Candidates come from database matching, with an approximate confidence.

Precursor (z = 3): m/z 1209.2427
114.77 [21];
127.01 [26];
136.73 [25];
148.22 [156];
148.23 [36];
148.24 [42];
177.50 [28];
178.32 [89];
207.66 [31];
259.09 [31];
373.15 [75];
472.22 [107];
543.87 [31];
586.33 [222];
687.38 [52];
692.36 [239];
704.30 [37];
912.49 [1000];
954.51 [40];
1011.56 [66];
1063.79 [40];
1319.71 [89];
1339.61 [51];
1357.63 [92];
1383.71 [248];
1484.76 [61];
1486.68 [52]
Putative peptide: EEYQTALSNHLAETGGPSGAQTPM[Oxidation]QVPQTPSLNR - 90%
Monoisotopic mass: 3624.7115 Da | Precursor mass error: -1.4 ppm | Share of listed intensity explained: 78% | Backbone bonds with an ion: 9 of 33 | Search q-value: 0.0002 | Precursor neutral mass: 3624.706 Da | Order taken from the database: Y3-A12, T14-Q21, P23-Q25, P27-Q28, P30-R34
Fragment matches:
ion	m/z
b2	259.09
internal PM[Oxidation]Q	373.15
internal PM[Oxidation]QV	472.22
y5	586.33
y6	687.38
y12(2+)	692.36
y8	912.49
y9	1011.56
y12-CH4SO	1319.71
b12	1357.63
y12	1383.71
y13	1484.76
b13	1486.68

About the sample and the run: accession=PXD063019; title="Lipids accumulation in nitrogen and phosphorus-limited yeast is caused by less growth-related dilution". Species listed for the study: Yarrowia lipolytica and Rhodotorula toruloides. Sample details: strain: IFO0880; material: cells; method: label-free data-dependent acquisition, Orbitrap Fusion Lumos. Proteins were subjected to digestion with trypsin. Fragmentation technique: HCD.